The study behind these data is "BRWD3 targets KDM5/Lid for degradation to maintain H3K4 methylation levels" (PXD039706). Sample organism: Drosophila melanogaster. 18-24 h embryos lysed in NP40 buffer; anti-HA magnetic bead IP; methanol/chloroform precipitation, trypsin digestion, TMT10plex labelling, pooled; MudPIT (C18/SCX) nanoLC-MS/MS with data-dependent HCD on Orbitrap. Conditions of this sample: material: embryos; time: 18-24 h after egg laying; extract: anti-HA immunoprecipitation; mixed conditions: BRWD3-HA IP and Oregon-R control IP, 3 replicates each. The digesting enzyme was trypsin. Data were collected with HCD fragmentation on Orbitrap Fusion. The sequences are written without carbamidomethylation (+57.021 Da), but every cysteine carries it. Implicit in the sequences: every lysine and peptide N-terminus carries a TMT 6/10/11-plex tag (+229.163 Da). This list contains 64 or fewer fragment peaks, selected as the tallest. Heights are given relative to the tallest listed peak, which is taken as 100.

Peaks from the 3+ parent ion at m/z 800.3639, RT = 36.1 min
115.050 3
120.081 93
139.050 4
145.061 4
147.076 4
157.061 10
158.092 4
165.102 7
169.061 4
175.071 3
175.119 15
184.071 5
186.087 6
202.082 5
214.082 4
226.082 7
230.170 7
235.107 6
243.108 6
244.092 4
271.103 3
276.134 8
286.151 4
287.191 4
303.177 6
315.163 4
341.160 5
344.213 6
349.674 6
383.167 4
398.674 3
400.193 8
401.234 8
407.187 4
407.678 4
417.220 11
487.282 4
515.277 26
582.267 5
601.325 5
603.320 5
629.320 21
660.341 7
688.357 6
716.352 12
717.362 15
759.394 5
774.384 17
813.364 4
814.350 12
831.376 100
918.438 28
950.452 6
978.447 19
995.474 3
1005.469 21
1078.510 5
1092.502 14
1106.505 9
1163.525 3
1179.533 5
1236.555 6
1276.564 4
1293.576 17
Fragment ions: 115.050 -> internal GG | 120.081 -> imm F | 145.061 -> internal GS | 147.076 -> internal SS-CO | 157.061 -> internal SS-H2O | 158.092 -> y1-NH3 | 175.071 -> internal SS | 175.119 -> y1 | 184.071 -> internal NS-H2O | 186.087 -> internal QG | 202.082 -> internal NS | 230.170 -> tag ion | 243.108 -> internal NQ | 276.134 -> internal FQ | 286.151 -> y2-NH3 | 287.191 -> b1 | 303.177 -> y2 | 344.213 -> b2 | 400.193 -> y3-NH3 | 401.234 -> b3 | 417.220 -> y3 | 487.282 -> a4 | 515.277 -> b4 | 601.325 -> a5 | 603.320 -> y5 | 629.320 -> b5 | 660.341 -> y6 | 688.357 -> a6 | 716.352 -> b6 | 717.362 -> y7 | 774.384 -> y8 | 813.364 -> b7-H2O | 814.350 -> b7-NH3 | 831.376 -> b7 | 918.438 -> y10 | 950.452 -> a8 | 978.447 -> b8 | 1005.469 -> y11 | 1078.510 -> a9 | 1092.502 -> y12 | 1106.505 -> b9 | 1163.525 -> b10 | 1179.533 -> y13 | 1236.555 -> y14 | 1293.576 -> y15
Shortlist: {"GGGNNSDFQGGSSSSGGGGSVNQR": "almost certain, 99%"}
Formula: C90[13C]4H148N33[15N]O40
Mass error: +0.1 ppm
Share of listed intensity explained: 87%
Backbone bonds with an ion: 21 of 23
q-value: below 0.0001
Neutral mass: 2398.070 Da